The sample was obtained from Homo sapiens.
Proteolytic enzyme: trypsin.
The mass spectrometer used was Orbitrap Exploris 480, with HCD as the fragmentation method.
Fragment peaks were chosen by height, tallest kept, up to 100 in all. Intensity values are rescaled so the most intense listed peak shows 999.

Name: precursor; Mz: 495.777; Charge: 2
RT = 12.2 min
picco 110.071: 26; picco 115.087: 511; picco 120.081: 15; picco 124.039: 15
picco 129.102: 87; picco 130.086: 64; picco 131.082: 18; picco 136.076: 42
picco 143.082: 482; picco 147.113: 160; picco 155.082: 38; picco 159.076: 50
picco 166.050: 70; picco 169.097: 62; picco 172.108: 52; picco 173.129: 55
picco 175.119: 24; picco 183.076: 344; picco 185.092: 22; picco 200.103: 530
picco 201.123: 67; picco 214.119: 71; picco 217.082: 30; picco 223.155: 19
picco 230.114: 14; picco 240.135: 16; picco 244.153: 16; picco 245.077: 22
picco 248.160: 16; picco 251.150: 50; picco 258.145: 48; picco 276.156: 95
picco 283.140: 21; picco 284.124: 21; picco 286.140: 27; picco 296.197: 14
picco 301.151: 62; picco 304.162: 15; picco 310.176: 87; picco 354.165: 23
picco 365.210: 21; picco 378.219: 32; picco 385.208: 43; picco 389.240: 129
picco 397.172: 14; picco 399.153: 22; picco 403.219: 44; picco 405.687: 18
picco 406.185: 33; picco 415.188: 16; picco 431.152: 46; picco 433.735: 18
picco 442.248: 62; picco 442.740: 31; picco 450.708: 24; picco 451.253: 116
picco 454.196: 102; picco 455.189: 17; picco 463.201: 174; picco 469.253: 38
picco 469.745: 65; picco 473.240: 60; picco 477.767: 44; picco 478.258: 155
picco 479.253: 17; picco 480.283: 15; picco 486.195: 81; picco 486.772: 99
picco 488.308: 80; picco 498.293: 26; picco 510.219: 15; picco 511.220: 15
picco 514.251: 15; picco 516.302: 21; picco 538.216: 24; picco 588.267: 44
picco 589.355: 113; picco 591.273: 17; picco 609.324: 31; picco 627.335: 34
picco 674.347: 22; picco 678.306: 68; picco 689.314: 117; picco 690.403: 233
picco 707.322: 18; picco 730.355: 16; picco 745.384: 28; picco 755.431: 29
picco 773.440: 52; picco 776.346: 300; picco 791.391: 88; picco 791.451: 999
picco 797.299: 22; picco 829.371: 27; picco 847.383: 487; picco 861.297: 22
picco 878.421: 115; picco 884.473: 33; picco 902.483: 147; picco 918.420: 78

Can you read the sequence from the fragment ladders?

Precursor neutral mass is 989.539 Da (m/z 495.777, charge state 2+).

y fragments, read from the C-terminus, starting with one water and one proton (19.018):
y1 147.113: +128.095 = K
y2 276.156: +129.043 = E
y3 389.240: +113.084 = L/I
y4 488.308: +99.068 = V
y5 589.355: +101.047 = T
y6 690.403: +101.048 = T
y7 791.451: +101.048 = T
MH+ exceeds the last y ion by 199.10, corresponding to possibly A + Q

Start at 1.007 (a proton) and follow the b series from the N-terminus:
b2 200.103: +199.096 = possibly A + Q
b3 301.151: +101.048 = T

Reading, N- to C-terminus: [199.096]TTTVLEK (unresolved stretches are given as masses). L is written for L/I.

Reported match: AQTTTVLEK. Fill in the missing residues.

AQ weighs 199.096, for the gap of 199.096.
The peptide's calculated mass is 989.539 Da.

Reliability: 99%
Fragment annotation:
y1-H2O	129.102
y1-NH3	130.086
y1	147.113
a2	172.108
int(TV-CO)	173.129
b2-NH3	183.076
b2	200.103
int(TV)	201.123
int(QT)	230.114
y2-H2O	258.145
y2	276.156
b3-H2O	283.140
b3-NH3	284.124
b3	301.151
y3	389.240
int(TTTV)	403.219
y8-H2O 2+	451.253
p-H2O 2+	486.772
y4	488.308
y5	589.355
y6	690.403
y7-H2O	773.440
y7	791.451
y8-NH3	902.483
Probable co-eluting peptide: AAASTDYYK [z=2] - b2 143.082, b3 214.119, y2 310.176, y3 473.240, y4 588.267, y5 689.314, y6 776.346, y7 847.383, y8 918.420